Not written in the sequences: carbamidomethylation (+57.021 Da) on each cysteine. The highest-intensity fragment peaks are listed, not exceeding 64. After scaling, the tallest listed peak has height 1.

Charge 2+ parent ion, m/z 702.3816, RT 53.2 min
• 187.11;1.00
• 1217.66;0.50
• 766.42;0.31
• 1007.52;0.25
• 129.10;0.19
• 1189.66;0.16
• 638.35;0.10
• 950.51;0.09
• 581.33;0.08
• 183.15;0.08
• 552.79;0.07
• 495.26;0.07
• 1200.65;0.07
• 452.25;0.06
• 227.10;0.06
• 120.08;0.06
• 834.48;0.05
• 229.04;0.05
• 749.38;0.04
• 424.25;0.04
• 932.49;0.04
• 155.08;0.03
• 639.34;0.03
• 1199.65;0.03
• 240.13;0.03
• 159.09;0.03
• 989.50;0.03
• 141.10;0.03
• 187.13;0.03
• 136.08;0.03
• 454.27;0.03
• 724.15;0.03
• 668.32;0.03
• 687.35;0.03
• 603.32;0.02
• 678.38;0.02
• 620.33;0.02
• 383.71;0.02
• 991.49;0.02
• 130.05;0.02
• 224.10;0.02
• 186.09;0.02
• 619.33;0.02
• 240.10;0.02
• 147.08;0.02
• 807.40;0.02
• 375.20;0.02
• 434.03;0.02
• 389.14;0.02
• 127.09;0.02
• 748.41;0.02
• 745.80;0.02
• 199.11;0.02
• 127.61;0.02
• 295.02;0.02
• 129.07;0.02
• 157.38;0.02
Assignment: KGPQGLGQPSGPLPA
Est. probability: 0.99
Modifications: none; Monoisotopic mass: 1402.7569 Da; Bond coverage: 7 of 14; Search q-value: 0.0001; Organism: Homo sapiens
Peak labels:
187.11,y2
454.27,y5
581.33,b6
638.35,b7
766.42,b8
383.71,b8^2
950.51,b10
1007.52,b11
552.79,b12^2
1217.66,b13
748.41,b8-H2O
749.38,b8-NH3
375.20,b8-NH3^2
932.49,b10-H2O
989.50,b11-H2O
495.26,b11-H2O^2
1199.65,b13-H2O
1200.65,b13-NH3
1189.66,a13
127.09,GP-CO internal
155.08,GP internal
186.09,QG internal
452.25,PSGPL internal

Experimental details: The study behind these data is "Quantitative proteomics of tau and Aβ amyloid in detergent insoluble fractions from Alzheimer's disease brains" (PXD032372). Species: Homo sapiens. Sample details: material: frontal cortex; clinical group: Alzheimer's disease. Proteolysis: Lys-N. Data were collected with HCD fragmentation on Orbitrap Eclipse.